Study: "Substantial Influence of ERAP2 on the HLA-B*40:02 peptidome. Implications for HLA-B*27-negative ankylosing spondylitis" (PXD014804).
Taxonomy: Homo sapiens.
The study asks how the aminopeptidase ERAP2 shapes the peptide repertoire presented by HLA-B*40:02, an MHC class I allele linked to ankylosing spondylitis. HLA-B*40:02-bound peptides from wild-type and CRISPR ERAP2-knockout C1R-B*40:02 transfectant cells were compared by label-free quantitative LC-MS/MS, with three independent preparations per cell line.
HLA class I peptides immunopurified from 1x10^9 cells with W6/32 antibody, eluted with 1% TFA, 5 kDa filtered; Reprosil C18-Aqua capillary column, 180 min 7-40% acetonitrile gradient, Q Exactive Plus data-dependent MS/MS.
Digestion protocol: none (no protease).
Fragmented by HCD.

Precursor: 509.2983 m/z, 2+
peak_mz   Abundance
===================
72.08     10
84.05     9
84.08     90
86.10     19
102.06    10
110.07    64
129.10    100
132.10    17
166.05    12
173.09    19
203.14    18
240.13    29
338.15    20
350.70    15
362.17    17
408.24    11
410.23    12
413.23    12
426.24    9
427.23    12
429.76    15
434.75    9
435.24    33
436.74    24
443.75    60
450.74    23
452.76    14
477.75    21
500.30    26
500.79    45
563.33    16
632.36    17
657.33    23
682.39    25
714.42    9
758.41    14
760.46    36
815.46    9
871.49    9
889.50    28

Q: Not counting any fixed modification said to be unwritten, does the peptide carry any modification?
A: No, nothing to report.

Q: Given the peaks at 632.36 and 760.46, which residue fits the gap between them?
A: The spacing comes out at 128.10. That corresponds to lysine (K), residue mass 128.09.

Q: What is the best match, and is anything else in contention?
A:
1. KEKAKETAL [near certain, 99%]

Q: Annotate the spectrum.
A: 84.05 (imm(E-H2O)); 84.08 (imm(K-NH3)); 86.10 (imm(L/I)); 102.06 (imm(E)); 132.10 (y1); 173.09 (internal-TA); 203.14 (y2); 240.13 (b2-H2O); 408.24 (b7^2+); 434.75 (b8-H2O^2+); 435.24 (b8-NH3^2+); 436.74 (y8-NH3^2+); 443.75 (b8^2+); 500.30 (parent-H2O^2+); 500.79 (parent-NH3^2+); 632.36 (y6); 714.42 (b6); 760.46 (y7); 815.46 (b7); 871.49 (y8-H2O); 889.50 (y8)

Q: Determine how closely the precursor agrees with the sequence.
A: The m/z should be 509.3006 in theory, so the error is -4.5 ppm.

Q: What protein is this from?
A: PRELI domain-containing protein 1, mitochondrial (PRELID1, Q9Y255), residues 186 to 194.